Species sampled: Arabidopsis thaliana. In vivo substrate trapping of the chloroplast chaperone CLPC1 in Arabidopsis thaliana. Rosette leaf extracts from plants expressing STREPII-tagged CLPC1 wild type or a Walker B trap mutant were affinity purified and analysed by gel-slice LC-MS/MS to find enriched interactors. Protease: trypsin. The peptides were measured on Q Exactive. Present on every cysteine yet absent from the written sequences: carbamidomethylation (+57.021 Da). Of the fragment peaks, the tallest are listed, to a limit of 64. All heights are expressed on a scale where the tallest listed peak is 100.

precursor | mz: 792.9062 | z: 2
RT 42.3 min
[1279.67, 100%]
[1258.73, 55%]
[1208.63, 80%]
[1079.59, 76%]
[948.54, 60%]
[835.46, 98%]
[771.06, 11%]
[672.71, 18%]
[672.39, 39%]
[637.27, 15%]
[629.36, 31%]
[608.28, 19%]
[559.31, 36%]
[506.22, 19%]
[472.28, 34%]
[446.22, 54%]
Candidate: AAYAEMLYILDPSK
Probability: 0.99
Mods: none; Chemical formula: C73H113N15O22S; Theoretical neutral mass: 1583.7905 Da; Share of listed intensity explained: 77%; Backbone bonds with an ion: 8 of 13; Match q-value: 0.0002
Peak assignments:
  446.22 y4
  506.22 b5
  559.31 y5
  637.27 b6
  672.39 y6
  835.46 y7
  948.54 y8
  1079.59 y9
  1208.63 y10
  1279.67 y11